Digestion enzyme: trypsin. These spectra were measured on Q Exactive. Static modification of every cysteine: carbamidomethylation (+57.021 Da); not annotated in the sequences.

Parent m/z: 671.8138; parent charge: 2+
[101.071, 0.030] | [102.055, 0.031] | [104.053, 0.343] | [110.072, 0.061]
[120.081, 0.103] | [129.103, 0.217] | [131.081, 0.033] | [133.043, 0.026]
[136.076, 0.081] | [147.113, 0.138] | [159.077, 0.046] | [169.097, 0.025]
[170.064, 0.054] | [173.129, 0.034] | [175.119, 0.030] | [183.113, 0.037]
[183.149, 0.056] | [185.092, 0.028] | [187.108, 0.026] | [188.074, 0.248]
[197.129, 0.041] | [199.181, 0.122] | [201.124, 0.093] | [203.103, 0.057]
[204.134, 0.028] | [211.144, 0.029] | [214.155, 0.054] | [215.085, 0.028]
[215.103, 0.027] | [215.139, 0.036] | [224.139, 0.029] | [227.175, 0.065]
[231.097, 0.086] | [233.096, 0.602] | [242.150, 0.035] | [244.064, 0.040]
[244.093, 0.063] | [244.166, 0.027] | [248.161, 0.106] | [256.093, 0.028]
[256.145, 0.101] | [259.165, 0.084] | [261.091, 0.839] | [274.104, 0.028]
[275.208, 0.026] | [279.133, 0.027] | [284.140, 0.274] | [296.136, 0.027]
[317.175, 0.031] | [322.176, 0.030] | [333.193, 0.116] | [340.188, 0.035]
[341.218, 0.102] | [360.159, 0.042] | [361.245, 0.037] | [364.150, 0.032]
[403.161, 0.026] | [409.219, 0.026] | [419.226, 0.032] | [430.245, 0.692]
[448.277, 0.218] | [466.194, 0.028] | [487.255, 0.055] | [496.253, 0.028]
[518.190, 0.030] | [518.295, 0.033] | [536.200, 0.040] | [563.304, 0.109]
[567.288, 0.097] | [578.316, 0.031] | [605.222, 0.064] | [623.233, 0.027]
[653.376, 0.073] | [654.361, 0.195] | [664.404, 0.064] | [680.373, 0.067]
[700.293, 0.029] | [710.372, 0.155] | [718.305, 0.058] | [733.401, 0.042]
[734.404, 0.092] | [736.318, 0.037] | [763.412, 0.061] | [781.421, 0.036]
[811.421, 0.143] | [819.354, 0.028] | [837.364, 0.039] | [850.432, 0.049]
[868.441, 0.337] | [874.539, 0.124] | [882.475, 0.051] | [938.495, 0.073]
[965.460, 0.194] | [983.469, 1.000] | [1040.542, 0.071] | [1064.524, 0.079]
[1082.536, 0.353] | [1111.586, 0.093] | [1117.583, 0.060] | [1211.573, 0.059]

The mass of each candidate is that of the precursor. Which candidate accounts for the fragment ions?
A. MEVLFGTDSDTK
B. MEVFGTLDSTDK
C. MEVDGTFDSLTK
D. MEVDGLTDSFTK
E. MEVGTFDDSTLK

Best fit: C

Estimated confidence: 99%
Labelled peaks:
- y1 +K, 147.113
- y2 +T, 248.161
- y3 +L, 361.245
- y4 +S, 448.277
- y5 +D, 563.304
- y6 +F, 710.372
- y7 +T, 811.421
- y8 +G, 868.441
- y9 +D, 983.469
- y10 +V, 1082.536
- y11 +E, 1211.573
- b2 +ME, 261.091
- b3 +V, 360.159
- y1-H2O, 129.103
- y8-H2O, 850.432
- y9-H2O, 965.460
- y10-H2O, 1064.524
- a2, 233.096
- int. SL-CO, 173.129
- int. SL-H2O, 183.113
- int. VD-CO, 187.108
- int. LT-H2O, 197.129
- int. SL, 201.124
- int. VD, 215.103
- int. LT, 215.139
- int. DGT-H2O, 256.093
- int. DGT, 274.104
- int. TFD, 364.150
- imm. E, 102.055
- imm. M, 104.053
- imm. F, 120.081
Further peaks fit a co-eluting peptide: SAISHAITMNDPIEFIKK [z=3] - b2 159.077, y2 275.208, b5 496.253, b6 567.288, y5 664.404, b7 680.373, b8 781.421, y7 874.539